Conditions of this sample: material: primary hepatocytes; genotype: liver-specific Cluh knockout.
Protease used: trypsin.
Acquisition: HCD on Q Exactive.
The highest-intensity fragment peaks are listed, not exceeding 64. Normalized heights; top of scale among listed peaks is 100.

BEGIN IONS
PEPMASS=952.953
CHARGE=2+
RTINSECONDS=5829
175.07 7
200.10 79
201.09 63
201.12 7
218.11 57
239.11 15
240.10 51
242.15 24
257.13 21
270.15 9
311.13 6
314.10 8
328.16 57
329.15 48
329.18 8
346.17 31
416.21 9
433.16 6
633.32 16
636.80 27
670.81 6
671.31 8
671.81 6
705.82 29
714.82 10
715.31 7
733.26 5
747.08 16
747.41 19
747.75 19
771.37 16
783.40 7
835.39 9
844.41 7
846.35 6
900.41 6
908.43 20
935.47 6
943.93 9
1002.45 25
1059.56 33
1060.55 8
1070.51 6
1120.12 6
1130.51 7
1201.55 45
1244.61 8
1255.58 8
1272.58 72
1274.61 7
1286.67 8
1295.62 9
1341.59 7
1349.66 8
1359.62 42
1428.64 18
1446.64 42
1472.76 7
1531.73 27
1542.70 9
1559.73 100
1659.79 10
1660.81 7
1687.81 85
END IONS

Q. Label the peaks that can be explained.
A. 218.11 y2 +QA, 346.17 y3 +Q, 633.32 y6 +SSL, 1059.56 y10, 1286.67 y12 +NI, 1472.76 y14 +GE, 433.16 b4, 733.26 b7 +GEN, 846.35 b8 +I, 1002.45 b9 +R, 1130.51 b10 +Q, 1201.55 b11 +A, 1272.58 b12 +A, 636.80 b12^2, 1359.62 b13 +S, 1446.64 b14 +S, 1559.73 b15 +L, 1687.81 b16 +Q, 844.41 b16^2, 908.43 b17^2 +Q, 200.10 y2-H2O, 201.09 y2-NH3, 328.16 y3-H2O, 329.15 y3-NH3, 314.10 b3-H2O, 1341.59 b13-H2O, 671.31 b13-H2O^2, 671.81 b13-NH3^2, 1428.64 b14-H2O, 714.82 b14-H2O^2, 715.31 b14-NH3^2, 1542.70 b15-NH3, 771.37 b15-H2O^2, 835.39 b16-H2O^2, 175.07 a2, 1531.73 a15, 1659.79 a16, 943.93 p-H2O^2, 201.12 internal SL, 242.15 internal LQ, 257.13 internal QQ, 329.18 internal SLQ, 416.21 internal SSLQ

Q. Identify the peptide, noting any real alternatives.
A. {"DSETGENIRQAASSLQQA": "firm"}

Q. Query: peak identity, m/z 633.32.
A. Identity of m/z 633.32: y6 - the last 6 residues (SSLQQA), charge 1+.

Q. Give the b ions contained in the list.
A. b4, b7, b8, b9, b10, b11, b12, b13, b14, b15, b16 and b17.